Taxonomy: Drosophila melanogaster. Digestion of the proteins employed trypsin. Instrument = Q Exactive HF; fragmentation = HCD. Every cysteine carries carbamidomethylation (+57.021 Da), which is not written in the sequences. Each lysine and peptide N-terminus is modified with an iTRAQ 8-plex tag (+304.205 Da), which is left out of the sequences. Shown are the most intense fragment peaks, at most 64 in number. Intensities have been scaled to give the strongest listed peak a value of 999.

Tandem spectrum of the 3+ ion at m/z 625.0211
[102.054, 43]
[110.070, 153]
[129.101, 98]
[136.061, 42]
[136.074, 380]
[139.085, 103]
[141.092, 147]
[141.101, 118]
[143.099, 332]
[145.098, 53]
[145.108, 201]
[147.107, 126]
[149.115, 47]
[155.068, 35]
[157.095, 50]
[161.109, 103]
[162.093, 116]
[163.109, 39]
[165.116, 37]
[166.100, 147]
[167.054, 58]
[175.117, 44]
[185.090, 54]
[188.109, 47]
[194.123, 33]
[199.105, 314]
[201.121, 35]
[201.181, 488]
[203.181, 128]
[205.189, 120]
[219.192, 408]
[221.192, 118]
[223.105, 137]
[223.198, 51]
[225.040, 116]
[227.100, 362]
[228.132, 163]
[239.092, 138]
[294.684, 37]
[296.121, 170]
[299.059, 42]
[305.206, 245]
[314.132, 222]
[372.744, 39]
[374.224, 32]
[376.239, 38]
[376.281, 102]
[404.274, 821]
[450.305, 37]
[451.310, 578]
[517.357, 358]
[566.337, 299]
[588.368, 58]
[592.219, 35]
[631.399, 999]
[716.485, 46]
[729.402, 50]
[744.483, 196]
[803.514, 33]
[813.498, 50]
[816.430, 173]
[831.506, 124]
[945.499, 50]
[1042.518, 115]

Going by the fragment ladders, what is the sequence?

The uncharged mass of the precursor at m/z 625.0211 (3+) is 1872.041 Da.

Starting from water plus a proton (19.018), the y series reads from the C-terminus:
y1 451.310: +432.292 = K(+304.21)
y2 566.337: +115.027 = D
y3 729.402: +163.065 = Y
y4 816.430: +87.028 = S
y6 1042.518: +226.088 = tentatively E + P, order unknown
From: last y ion; to: whole peptide (MH+); difference: 830.53 = residues left unassigned

From a start of one proton (1.007), the b ions read from the N-terminal end:
b1 404.274: +403.267 = V with the terminal +304.21
b2 517.357: +113.083 = L/I
b3 631.399: +114.042 = N
b4 744.483: +113.084 = L/I
b5 831.506: +87.023 = S

These steps get as far as VLNLS[gap 226.088]SYDK, leaving the gaps open. L stands for leucine or isoleucine, which have the same mass.

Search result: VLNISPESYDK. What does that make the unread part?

226.088 Da is PE, whose residues add up to 226.095.
Its calculated mass is 1872.045 Da, and the precursor gives 1872.041.

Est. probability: 99%
Matched peaks: immonium E (102.054) | immonium Y (136.074) | internal-SP-CO (157.095) | internal-SP (185.090) | internal-PE-CO (199.105) | internal-IS (201.121) | internal-PE (227.100) | internal-LN (228.132) | internal-SPE-H2O (296.121) | cleaved tag (305.206) | internal-SPE (314.132) | a1 (376.281) | b1 (404.274) | y1 (451.310) | b2 (517.357) | y2 (566.337) | internal-PESYD (592.219) | b3 (631.399) | a4 (716.485) | y3 (729.402) | b4 (744.483) | a5 (803.514) | b5-H2O (813.498) | y4 (816.430) | b5 (831.506) | y6 (1042.518)